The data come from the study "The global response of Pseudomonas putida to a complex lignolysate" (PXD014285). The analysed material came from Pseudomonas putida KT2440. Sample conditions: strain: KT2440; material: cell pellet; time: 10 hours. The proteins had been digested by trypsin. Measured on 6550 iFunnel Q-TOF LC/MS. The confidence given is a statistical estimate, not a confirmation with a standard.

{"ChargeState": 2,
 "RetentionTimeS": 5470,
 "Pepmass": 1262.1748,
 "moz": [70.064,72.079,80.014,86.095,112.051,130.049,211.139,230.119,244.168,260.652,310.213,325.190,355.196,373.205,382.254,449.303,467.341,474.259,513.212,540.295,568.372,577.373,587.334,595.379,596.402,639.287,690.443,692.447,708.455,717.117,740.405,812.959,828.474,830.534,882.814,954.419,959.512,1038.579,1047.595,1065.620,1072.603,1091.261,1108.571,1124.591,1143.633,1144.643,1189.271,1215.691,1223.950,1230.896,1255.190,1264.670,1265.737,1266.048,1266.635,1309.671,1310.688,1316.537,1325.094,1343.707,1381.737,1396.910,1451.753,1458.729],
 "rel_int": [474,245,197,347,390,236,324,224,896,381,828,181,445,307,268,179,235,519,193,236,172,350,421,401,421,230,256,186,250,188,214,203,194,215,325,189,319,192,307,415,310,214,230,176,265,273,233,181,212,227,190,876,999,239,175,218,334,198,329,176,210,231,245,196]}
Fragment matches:
70.06 imm(P)
72.08 imm(V)
86.10 imm(L/I)
211.14 b(2)
244.17 y(2)
310.21 b(3)
355.20 y(3)-H2O
373.21 y(3)
474.26 y(4)
577.37 b(6)-H2O
587.33 y(5)
595.38 b(6)
690.44 b(7)-H2O
708.46 b(7)
828.47 y(7)
959.51 y(8)
1047.60 b(10)-H2O
1065.62 b(10)
1072.60 y(9)
1143.63 y(10)
1144.64 y(10) isotope
1309.67 b(12)
1343.71 y(12)
1451.75 b(14)
1458.73 y(13)
Likeliest peptide: LPVLATLDELDEAALMQILTEPK (prob. 0.99)
Modifications: none
Chemical formula: C113H191N25O37S
Calculated mass: 2522.3553 Da
Matched intensity: 46%
Bonds covered: 15 of 22
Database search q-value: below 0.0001